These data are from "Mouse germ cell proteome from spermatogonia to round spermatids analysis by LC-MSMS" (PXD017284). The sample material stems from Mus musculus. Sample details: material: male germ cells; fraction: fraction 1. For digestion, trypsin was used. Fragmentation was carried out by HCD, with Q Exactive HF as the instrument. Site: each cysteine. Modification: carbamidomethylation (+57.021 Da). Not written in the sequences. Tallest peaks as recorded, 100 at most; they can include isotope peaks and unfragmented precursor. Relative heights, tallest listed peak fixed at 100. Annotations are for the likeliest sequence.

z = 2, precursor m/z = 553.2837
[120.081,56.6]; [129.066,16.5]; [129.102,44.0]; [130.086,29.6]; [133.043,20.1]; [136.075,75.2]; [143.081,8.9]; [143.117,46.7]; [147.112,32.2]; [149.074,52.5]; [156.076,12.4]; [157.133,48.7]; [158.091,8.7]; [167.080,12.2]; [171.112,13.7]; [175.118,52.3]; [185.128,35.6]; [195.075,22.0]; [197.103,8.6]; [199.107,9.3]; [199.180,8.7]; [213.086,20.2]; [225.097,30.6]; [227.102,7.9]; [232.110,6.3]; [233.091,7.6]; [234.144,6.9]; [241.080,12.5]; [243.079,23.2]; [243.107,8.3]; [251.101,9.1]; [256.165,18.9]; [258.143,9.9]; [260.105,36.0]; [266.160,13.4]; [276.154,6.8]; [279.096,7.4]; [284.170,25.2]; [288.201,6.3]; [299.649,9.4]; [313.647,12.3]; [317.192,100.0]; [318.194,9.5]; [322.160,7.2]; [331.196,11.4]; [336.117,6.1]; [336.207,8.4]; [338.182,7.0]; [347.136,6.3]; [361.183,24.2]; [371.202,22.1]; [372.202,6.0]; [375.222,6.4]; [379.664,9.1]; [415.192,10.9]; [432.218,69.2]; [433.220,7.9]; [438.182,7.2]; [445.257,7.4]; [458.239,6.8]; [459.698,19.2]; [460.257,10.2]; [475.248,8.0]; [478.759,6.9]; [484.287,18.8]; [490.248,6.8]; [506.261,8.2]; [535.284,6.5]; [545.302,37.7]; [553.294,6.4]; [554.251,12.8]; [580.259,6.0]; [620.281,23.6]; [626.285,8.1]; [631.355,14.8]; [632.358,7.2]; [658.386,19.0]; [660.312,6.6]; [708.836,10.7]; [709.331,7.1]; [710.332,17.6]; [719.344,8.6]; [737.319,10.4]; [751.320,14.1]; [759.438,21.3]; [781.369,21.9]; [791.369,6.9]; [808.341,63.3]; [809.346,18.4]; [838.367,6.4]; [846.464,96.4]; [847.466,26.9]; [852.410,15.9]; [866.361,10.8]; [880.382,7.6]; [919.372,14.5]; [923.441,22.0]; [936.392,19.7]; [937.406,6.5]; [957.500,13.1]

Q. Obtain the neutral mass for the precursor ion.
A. The neutral mass is 1104.553 Da, from (m/z − 1.00728) × 2.

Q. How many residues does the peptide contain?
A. Length: 10 residues.

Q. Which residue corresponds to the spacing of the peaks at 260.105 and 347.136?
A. The difference is 87.031, which corresponds to serine (S), residue mass 87.032.

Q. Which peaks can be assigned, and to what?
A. 158.091 y1-NH3, 175.118 y1, 232.110 a2, 243.079 b2-NH3, 260.105 b2, 317.192 y3, 318.194 y3 13C, 347.136 b3, 415.192 y4-NH3, 432.218 y4, 433.220 y4 13C, 478.759 y9-H2O++, 545.302 y5, 658.386 y6, 759.438 y7, 846.464 y8, 847.466 y8 13C, 957.500 y9-NH3

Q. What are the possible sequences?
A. MQSTLIN[+0.9840]AAR
Reliability: 0.99

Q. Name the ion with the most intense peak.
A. m/z 317.192: y3, the last 3 residues (AAR), charge 1+.

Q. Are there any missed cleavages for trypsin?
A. None.